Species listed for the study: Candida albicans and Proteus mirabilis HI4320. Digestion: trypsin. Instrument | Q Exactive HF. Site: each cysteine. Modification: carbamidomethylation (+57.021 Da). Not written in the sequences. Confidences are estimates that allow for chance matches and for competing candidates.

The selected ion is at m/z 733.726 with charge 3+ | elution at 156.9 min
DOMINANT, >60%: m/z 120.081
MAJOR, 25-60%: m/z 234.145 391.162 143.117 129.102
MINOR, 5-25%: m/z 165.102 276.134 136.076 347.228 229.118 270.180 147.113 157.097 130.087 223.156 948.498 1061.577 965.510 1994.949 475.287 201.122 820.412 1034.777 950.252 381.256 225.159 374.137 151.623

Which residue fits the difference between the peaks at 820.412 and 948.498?
The distance between the peaks is 128.086, which fits the residue mass of lysine (K), 128.095.

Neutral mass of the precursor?
The calculation (m/z − 1.00728) × 3 returns 2198.156 Da.

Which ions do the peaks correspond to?
147.11 → y1 +K
234.15 → y2 +S
347.23 → y3 +L
475.29 → y4 +Q
820.41 → y7 +DET
948.50 → y8 +K
1061.58 → y9 +L
965.51 → y16²⁺
157.10 → b2 +VG
270.18 → b3 +I
130.09 → y1-NH3
129.10 → a2
201.12 → int. LS
229.12 → int. DL
276.13 → int. FQ
391.16 → int. FQD
120.08 → imm. F

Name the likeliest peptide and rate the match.
VGIFQDLVEHLKDETQLSK
Confidence: confident, 99%

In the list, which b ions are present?
b2 and b3.

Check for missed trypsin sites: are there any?
Missed after K12; count 1.

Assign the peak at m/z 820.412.
The m/z 820.412 peak is y7, meaning the last 7 residues (DETQLSK), charge 1+.

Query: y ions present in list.
y1, y2, y3, y4, y7, y8, y9 and y16.